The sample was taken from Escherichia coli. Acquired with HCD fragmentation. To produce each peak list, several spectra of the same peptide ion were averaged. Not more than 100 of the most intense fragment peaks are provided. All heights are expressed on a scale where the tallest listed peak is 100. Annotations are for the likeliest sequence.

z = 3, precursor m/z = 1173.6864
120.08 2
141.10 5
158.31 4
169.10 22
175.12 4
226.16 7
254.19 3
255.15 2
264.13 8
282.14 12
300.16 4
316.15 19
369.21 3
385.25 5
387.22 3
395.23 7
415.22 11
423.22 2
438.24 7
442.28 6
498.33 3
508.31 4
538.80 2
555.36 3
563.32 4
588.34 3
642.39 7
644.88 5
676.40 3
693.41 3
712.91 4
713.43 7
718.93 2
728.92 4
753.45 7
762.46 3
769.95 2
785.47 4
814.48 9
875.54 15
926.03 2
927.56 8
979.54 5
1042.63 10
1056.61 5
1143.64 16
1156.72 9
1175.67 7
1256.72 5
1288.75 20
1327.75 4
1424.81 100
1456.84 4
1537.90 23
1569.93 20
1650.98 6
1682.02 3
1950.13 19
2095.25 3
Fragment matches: 175.12 -> y1, 385.25 -> y3, 442.28 -> y4, 555.36 -> y5, 642.39 -> y6, 713.43 -> y7, 814.48 -> y8, 927.56 -> y9, 1056.61 -> y10, 1143.64 -> y11, 1256.72 -> y12, 1327.75 -> y13, 1424.81 -> y14, 712.91 -> y14(2+), 1537.90 -> y15, 1650.98 -> y16, 1950.13 -> y19, 316.15 -> b3, 415.22 -> b4, 753.45 -> b7, 979.54 -> b9, 538.80 -> b10(2+), 1175.67 -> b11, 588.34 -> b11(2+), 1288.75 -> b12, 644.88 -> b12(2+), 693.41 -> b13(2+), 1456.84 -> b14, 728.92 -> b14(2+), 1569.93 -> b15, 785.47 -> b15(2+), 2095.25 -> b20, 255.15 -> y2-NH3, 563.32 -> y11-H2O(2+), 926.03 -> b18-H2O(2+), 387.22 -> a4, 141.10 -> internal PA-CO, 169.10 -> internal PA, 226.16 -> internal PK, 282.14 -> internal PTT-H2O, 300.16 -> internal PTT, 369.21 -> internal PAIS, 423.22 -> internal PEPV
Peptide call: SDLVPKLPEPVLPALPTTILPAISELTASLGIPR
Match confidence: 99%
Modifications: none | Formula: C163H276N38O47 | Calculated mass: 3518.0375 Da | Bonds covered: 25 of 33 | Order not shown by the fragments: S1-L3, P5-L7, P8-E9, P16-T18, I32-P33